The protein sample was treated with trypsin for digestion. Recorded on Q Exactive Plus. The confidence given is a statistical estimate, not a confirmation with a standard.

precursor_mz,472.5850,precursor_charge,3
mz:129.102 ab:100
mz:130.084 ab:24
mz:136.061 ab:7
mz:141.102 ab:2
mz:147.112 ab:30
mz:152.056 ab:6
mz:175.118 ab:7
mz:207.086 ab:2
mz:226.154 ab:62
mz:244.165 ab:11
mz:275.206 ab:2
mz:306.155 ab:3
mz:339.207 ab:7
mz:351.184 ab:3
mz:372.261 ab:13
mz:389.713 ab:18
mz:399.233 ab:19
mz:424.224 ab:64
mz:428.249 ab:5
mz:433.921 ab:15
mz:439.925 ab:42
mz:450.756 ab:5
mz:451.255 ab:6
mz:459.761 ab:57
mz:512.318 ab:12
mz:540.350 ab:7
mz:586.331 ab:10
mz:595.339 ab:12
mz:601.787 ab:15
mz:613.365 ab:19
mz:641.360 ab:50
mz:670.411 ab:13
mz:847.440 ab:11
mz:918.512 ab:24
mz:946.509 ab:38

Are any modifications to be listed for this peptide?
Yes. To be listed: phosphorylation on S7.

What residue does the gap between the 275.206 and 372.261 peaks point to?
It works out to 97.055, which fits proline (P) (residue mass 97.053).

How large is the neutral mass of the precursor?
1414.733 Da, the result of (m/z minus 1.00728) times 3.

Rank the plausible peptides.
RLEIEHS[+79.9663]VPKK (confidence 99%)

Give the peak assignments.
129.102 [y1-18] | 130.084 [y1-17] | 147.112 [y1] | 226.154 [internal PK] | 275.206 [y2] | 339.207 [y6-98^2] | 372.261 [y3] | 389.713 [b6^2] | 399.233 [b3] | 424.224 [b7-98^2] | 439.925 [prec-98^3] | 512.318 [b4] | 540.350 [y5-98] | 586.331 [b10-98^2] | 613.365 [a5] | 641.360 [b5] | 847.440 [b7-98] | 946.509 [b8-98]

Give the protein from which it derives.
Insulin-like growth factor 2 mRNA-binding protein 1 (IGF2BP1, Q9NZI8), residues 67 to 77.

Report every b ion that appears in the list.
b3, b4, b5 and b6.

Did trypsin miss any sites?
2; cleavage was missed after R1 and K10.

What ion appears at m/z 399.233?
You are looking at b3 at m/z 399.233, which corresponds to the first 3 residues (RLE), charge 1+.